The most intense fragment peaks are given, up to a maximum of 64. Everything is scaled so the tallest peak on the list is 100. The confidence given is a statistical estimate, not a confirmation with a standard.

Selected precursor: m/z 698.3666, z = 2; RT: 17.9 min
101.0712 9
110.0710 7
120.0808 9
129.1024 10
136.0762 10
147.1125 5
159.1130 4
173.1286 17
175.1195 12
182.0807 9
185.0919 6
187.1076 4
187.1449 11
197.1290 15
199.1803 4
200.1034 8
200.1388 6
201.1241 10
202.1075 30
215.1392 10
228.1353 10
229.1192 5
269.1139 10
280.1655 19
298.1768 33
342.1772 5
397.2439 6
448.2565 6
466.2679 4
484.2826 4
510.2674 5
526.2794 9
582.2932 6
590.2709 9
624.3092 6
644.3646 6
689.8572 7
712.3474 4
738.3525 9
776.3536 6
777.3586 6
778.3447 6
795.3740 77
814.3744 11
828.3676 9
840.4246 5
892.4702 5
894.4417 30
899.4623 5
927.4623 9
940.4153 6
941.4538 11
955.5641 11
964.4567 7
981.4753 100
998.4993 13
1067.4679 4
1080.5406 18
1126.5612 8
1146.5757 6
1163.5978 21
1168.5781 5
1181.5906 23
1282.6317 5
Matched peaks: 120.08 is imm F; 159.11 is int(VS-CO); 173.13 is int(TV-CO); 175.12 is y1; 187.11 is int(VS); 187.14 is a2; 197.13 is b2-H2O; 201.12 is int(TV); 215.14 is b2; 298.18 is b3-H2O; 397.24 is b4-H2O; 510.27 is y4; 582.29 is y11-H2O²⁺; 624.31 is y5; 689.86 is p-NH3²⁺; 738.35 is y6; 777.36 is y7-H2O; 778.34 is y7-NH3; 795.37 is y7; 894.44 is y8; 964.46 is y9-NH3; 981.48 is y9; 1080.54 is y10; 1181.59 is y11; 1282.63 is y12
Best match: LTTVSVGNNTFSR [99%]
Modified residues: none | Bond coverage: 10 of 12 | Protein match: Multidrug resistance protein, putative (VC_1675, Q9KRG7) | Protein's organism: Vibrio cholerae | Precursor neutral mass: 1394.719 Da | Order not shown by the fragments: T10-S12

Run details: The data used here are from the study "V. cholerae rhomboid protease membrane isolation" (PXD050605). The analysed material came from Vibrio cholerae O1 biovar El Tor str. N16961. Cells lysed by French Press, membranes pelleted by ultracentrifugation, SDS-PAGE gel cut into 10 bands, in-gel trypsin digestion, nanoLC-MS/MS on Orbitrap Fusion Lumos, data-dependent acquisition. Sample details: strain: N16961; material: membrane fraction; fraction: gel band 10. Digestion enzyme: trypsin. Instrument used: Orbitrap Fusion Lumos.